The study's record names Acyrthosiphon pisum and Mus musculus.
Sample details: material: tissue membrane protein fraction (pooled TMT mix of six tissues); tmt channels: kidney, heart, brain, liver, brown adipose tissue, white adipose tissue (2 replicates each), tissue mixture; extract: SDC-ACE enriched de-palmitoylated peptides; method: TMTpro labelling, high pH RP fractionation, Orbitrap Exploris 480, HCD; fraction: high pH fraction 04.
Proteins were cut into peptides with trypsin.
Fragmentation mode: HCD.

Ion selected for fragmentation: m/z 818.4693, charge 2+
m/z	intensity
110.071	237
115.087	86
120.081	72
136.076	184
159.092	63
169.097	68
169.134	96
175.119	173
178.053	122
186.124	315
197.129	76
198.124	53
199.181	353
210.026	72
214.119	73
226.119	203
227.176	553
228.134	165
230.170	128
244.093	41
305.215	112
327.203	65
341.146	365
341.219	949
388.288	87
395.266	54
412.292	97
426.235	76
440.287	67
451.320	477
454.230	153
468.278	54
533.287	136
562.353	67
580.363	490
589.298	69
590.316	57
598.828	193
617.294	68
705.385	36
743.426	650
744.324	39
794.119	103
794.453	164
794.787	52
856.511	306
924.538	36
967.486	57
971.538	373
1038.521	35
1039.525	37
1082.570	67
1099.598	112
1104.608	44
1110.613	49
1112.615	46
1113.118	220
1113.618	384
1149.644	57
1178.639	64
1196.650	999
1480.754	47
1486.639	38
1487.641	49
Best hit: ILNVPQDLYEK(+304.21)
Estimated confidence: near certain
Modifications: a TMTpro tag on K11 | Chemical formula: C69[13C]7H123N15[15N]2O22 | Matched intensity: 73% | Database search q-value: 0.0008 | Protein: Acetyl-CoA carboxylase 1 (Acaca, Q5SWU9) | Position in protein: 277-287 | Protein's organism: Mus musculus | Measured neutral mass: 1634.924 Da | Order taken from the database: none
Annotated peaks:
y(1)	451.32
y(2)	580.36
y(3)	743.43
y(4)	856.51
y(5)	971.54
y(6)	1099.60
y(7)	1196.65
y(7)(2+)	598.83
y(9)(2+)	705.39
b(2)	227.18
b(3)	341.22
b(4)	440.29
y(2)-H2O	562.35
y(6)-NH3	1082.57
y(7)-H2O	1178.64
y(7)-NH3(2+)	590.32
a(2)	199.18
a(4)	412.29
int VP-CO	169.13
int NV-CO	186.12
int VP	197.13
int PQ-CO	198.12
int NV	214.12
int PQ	226.12
int LN	228.13
int QD	244.09
int LNV	327.20
int PQD	341.15
int PQDL	454.23
int PQDLY	617.29
Y immonium	136.08
intact tag	305.22